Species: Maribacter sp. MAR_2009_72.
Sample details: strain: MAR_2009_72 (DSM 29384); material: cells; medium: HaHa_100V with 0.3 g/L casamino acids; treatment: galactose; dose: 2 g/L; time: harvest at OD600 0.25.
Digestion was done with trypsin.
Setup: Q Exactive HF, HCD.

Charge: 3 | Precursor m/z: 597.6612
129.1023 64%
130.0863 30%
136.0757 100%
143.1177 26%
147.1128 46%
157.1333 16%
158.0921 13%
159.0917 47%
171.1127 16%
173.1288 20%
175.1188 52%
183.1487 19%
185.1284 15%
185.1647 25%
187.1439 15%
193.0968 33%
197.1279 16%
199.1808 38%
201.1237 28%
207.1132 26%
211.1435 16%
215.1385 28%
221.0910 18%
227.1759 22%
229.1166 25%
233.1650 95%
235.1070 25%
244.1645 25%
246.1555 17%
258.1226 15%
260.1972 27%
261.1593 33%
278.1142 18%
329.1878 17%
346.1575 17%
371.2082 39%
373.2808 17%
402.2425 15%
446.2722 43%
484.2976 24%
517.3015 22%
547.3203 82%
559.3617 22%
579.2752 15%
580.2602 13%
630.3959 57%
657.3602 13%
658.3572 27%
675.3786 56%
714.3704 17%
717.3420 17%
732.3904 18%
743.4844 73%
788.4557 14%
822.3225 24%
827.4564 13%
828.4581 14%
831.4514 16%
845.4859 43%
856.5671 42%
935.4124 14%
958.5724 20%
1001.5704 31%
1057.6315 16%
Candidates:
* YNATEDQLLLAWILK - 0.99
Chemical formula: C84H131N19O24 | Precursor error: +0.2 ppm | Share of listed intensity explained: 34%
Peak annotations: y1-H2O (129.1023); y1-NH3 (130.0863); imm Y (136.0757); y1 (147.1128); imm W (159.0917); y3++ (187.1439); y2 (260.1972); b2 (278.1142); internal-LAW (371.2082); y3 (373.2808); y4 (559.3617); y5 (630.3959); y6 (743.4844); b7 (822.3225); y7 (856.5671); b8 (935.4124)